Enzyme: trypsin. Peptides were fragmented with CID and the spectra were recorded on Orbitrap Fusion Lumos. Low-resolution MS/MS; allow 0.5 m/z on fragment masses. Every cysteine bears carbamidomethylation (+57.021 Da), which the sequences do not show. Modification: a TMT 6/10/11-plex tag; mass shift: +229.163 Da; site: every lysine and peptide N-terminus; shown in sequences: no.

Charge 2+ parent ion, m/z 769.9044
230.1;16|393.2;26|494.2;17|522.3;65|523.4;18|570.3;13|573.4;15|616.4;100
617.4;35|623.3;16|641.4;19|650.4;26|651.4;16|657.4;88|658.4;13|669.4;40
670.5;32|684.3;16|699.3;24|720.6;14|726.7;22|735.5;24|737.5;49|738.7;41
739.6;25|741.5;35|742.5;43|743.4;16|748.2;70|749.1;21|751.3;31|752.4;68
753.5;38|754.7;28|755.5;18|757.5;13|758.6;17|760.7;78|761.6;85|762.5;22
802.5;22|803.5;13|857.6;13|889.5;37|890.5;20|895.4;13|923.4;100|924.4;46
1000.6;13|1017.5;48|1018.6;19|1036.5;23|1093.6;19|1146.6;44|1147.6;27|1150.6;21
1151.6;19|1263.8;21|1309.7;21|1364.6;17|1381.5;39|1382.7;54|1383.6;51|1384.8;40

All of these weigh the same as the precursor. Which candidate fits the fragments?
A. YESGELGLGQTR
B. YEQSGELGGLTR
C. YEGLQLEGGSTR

B, sequence YEQSGELGGLTR.

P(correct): 0.99
Explained peaks:
m/z 393.2: b1
m/z 494.2: a2
m/z 522.3: b2
m/z 523.4: b2 13C
m/z 616.4: y6
m/z 617.4: y6 13C
m/z 650.4: b3
m/z 737.5: b4
m/z 760.7: parent-H2O^2
m/z 802.5: y8
m/z 803.5: y8 13C
m/z 889.5: y9
m/z 890.5: y9 13C
m/z 895.4: a6
m/z 923.4: b6
m/z 924.4: b6 13C
m/z 1000.6: y10-NH3
m/z 1017.5: y10
m/z 1018.6: y10 13C
m/z 1036.5: b7
m/z 1093.6: b8
m/z 1146.6: y11
m/z 1147.6: y11 13C
m/z 1150.6: b9
m/z 1151.6: b9 13C
m/z 1263.8: b10